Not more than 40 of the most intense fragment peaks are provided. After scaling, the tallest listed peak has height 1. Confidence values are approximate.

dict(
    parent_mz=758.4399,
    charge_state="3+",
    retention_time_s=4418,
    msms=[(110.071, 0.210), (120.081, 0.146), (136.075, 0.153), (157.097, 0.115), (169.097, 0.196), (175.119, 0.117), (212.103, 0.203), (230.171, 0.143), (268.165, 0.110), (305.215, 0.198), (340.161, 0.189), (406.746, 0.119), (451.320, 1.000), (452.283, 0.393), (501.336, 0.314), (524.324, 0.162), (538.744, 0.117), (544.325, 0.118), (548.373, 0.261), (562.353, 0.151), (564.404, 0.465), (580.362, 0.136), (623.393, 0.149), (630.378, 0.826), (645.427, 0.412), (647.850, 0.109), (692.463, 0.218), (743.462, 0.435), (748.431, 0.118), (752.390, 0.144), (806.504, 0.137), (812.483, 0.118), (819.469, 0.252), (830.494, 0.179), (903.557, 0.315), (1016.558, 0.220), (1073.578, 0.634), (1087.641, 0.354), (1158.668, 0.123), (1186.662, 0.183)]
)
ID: (tmtpro)-PVEISADGLPSPNQLK(tmtpro)
Estimated probability: 99%
PTMs: a TMTpro tag on the N-terminus and a TMTpro tag on K16; Chemical formula: C89[13C]14H171N21[15N]4O31; Share of listed intensity explained: 68%; Bonds covered: 12 of 15; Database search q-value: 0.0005; From protein: 1-phosphatidylinositol 4,5-bisphosphate phosphodiesterase gamma-1 (PLCG1, P19174); Protein positions: 441-456; Order not shown by the fragments: P1-V2, A6-D7, P10-S11
Peak identities:
ion	m/z
PN internal	212.10
GLP internal	268.17
whole tag	305.22
PNQ internal	340.16
y_1	451.32
y_5^2+	452.28
b_2	501.34
y_7^2+	544.33
y_2	564.40
b_3	630.38
y_3	692.46
b_4	743.46
y_4	806.50
b_5-H2O	812.48
b_5	830.49
y_5	903.56
b_7	1016.56
b_8	1073.58
y_7	1087.64
a_9	1158.67
b_9	1186.66

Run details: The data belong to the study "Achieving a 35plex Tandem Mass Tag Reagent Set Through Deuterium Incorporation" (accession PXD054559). This one is from Homo sapiens. Conditions of this sample: material: cells. The enzyme used for digestion was trypsin. Method used for fragmentation: HCD.